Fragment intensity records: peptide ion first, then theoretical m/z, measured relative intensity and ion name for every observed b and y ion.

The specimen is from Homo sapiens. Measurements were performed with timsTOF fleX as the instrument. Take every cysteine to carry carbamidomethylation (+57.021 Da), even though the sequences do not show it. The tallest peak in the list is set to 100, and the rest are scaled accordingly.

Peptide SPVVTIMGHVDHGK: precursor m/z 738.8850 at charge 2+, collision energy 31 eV
1094.541;71 "y10"
993.493;81 "y9"
692.347;59 "y6"
383.229;46 "b4"
284.160;100 "b3"

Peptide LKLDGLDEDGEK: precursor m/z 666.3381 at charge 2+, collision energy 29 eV
1090.490;63 "y10"
862.379;9 "y8"
755.430;66 "b7"
577.246;87 "y5"
242.186;100 "b2"

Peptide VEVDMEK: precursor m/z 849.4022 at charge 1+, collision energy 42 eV
703.297;38 "b6"
621.291;67 "y5"
574.254;100 "b5"
522.223;99 "y4"
443.214;81 "b4"
407.196;94 "y3"
328.187;46 "b3"

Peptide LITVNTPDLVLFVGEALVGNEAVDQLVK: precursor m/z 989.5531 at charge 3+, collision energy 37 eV
1541.817;9 "y15"
1484.796;45 "y14"
1425.835;12 "b13"
1326.767;86 "b12"
1284.716;32 "y12"
1171.632;30 "y11"
1072.563;46 "y10"
1066.614;52 "b10"
1015.542;46 "y9"
967.546;35 "b9"
901.499;58 "y8"
854.462;72 "b8"
820.946;63 "y16(2+)"
772.456;78 "y7"
771.412;73 "y15(2+)"
701.419;54 "y6"
642.862;100 "y12(2+)"
642.382;56 "b6"
602.351;93 "y5"
427.292;72 "b4"
359.265;66 "y3"
328.223;84 "b3"